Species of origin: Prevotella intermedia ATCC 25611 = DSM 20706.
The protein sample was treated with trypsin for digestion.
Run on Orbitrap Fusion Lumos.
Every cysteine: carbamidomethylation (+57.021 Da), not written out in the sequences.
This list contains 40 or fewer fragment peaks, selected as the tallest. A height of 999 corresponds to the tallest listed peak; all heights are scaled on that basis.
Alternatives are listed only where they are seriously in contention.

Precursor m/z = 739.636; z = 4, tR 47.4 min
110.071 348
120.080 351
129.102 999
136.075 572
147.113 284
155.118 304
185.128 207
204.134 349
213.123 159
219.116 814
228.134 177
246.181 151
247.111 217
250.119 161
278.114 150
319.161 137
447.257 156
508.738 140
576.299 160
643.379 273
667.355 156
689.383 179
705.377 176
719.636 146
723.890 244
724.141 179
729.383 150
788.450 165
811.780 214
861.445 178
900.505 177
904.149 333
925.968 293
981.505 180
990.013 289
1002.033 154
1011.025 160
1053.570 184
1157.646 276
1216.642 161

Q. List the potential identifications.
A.
1) M(+15.99)VNYLNLLKETYIQYHQVIEKDGK: very strong, 99%

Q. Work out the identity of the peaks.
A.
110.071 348 immonium H
120.080 351 ?
129.102 999 y1-H2O
136.075 572 immonium Y
147.113 284 y1
155.118 304 ?
185.128 207 ?
204.134 349 y2
213.123 159 ?
219.116 814 a2
228.134 177 int(LN)
246.181 151 ?
247.111 217 b2
250.119 161 int(NY-CO)
278.114 150 int(NY)
319.161 137 y3
447.257 156 y4
508.738 140 ?
576.299 160 y5
643.379 273 ?
667.355 156 ?
689.383 179 y6
705.377 176 ?
719.636 146 ?
723.890 244 ?
724.141 179 ?
729.383 150 ?
788.450 165 y7
811.780 214 ?
861.445 178 y14^2+
900.505 177 ?
904.149 333 ?
925.968 293 y15^2+
981.505 180 y16-NH3^2+
990.013 289 y16^2+
1002.033 154 ?
1011.025 160 ?
1053.570 184 y9
1157.646 276 ?
1216.642 161 y10